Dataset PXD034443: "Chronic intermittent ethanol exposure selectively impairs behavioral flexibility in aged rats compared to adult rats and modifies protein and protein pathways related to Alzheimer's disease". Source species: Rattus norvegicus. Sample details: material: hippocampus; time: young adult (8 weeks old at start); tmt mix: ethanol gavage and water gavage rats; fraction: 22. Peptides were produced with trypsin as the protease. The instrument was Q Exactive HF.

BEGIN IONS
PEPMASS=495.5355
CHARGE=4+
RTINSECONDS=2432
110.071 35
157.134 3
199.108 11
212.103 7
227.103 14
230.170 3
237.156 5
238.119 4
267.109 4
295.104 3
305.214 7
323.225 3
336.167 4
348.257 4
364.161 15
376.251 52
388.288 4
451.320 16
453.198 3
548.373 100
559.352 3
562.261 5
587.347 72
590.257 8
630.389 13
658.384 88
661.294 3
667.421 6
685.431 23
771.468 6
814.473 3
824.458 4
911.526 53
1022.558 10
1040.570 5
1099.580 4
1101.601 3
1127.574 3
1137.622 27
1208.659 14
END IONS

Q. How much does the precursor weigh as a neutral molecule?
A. The expression (m/z − 1.00728) × 4 evaluates to 1978.113 Da.

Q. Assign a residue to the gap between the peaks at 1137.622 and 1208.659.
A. Observed difference: 71.037. Matching residue: alanine (A). Residue mass: 71.037.

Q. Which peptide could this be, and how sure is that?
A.
- (tmtpro)-APNALAPEPEHPK(tmtpro): 0.99

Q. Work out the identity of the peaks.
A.
m/z 451.32: y1 +K(tmtpro)
m/z 548.37: y2 +P
m/z 685.43: y3 +H
m/z 814.47: y4 +E
m/z 911.53: y5 +P
m/z 1040.57: y6 +E
m/z 1137.62: y7 +P
m/z 1208.66: y8 +A
m/z 376.25: b1 +(tmtpro)-A
m/z 587.35: b3 +PN
m/z 658.38: b4 +A
m/z 771.47: b5 +L
m/z 667.42: y3-H2O
m/z 1022.56: y6-H2O
m/z 348.26: a1
m/z 559.35: a3
m/z 630.39: a4
m/z 199.11: internal-PE-CO
m/z 212.10: internal-PN
m/z 227.10: internal-PE
m/z 267.11: internal-EH
m/z 364.16: internal-PEH
m/z 453.20: internal-PEPE
m/z 590.26: internal-PEPEH
m/z 110.07: H immonium
m/z 305.21: cleaved tag

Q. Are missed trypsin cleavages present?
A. None present.